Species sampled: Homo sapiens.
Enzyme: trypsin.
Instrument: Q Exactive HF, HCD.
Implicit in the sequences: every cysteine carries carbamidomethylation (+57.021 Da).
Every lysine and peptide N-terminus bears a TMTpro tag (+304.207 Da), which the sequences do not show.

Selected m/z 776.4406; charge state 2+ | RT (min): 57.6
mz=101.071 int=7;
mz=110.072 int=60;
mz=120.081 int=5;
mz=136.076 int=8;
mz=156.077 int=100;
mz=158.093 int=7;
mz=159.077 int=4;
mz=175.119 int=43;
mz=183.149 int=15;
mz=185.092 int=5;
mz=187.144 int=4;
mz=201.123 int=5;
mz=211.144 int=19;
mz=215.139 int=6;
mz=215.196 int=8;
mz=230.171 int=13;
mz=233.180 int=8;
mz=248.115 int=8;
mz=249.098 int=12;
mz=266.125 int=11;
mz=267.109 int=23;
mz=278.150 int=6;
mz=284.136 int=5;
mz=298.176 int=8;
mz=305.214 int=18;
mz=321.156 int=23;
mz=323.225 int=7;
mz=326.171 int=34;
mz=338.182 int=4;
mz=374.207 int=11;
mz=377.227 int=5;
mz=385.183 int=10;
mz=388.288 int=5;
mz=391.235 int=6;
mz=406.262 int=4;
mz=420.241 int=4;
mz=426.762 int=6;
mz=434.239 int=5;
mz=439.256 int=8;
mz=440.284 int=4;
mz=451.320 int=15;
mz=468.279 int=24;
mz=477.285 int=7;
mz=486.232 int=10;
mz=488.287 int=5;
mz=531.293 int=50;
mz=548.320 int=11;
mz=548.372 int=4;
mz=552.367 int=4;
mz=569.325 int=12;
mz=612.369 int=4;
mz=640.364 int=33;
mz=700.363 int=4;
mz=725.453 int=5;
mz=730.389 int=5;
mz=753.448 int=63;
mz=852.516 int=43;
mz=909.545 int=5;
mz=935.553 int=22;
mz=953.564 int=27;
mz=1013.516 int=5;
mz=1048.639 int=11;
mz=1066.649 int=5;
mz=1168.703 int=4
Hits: {"YTALVTLTTQH": "very strong"}
Modified residues: only the fixed ones; Elemental formula: C64[13C]7H115N15[15N]2O21; Explained intensity: 57%; Backbone bonds with an ion: 10 of 10; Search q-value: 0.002; Protein: Microtubule-actin cross-linking factor 1, isoforms 1/2/3/4/5 (MACF1, Q9UPN3); Protein positions: 1392-1402; Protein's organism: Homo sapiens; Specificity: one end was not made by the enzyme
Annotation: 101.071 [imm. Q] | 110.072 [imm. H] | 136.076 [imm. Y] | 156.077 [y1] | 187.144 [int TL-CO] | 201.123 [int VT] | 215.139 [int TL] | 266.125 [y2-H2O] | 267.109 [y2-NH3] | 284.136 [y2] | 305.214 [tag ion] | 385.183 [y3] | 440.284 [a1] | 468.279 [b1] | 486.232 [y4] | 569.325 [b2] | 612.369 [a3] | 640.364 [b3] | 700.363 [y6] | 725.453 [a4] | 753.448 [b4] | 852.516 [b5] | 935.553 [b6-H2O] | 953.564 [b6] | 1048.639 [b7-H2O] | 1066.649 [b7]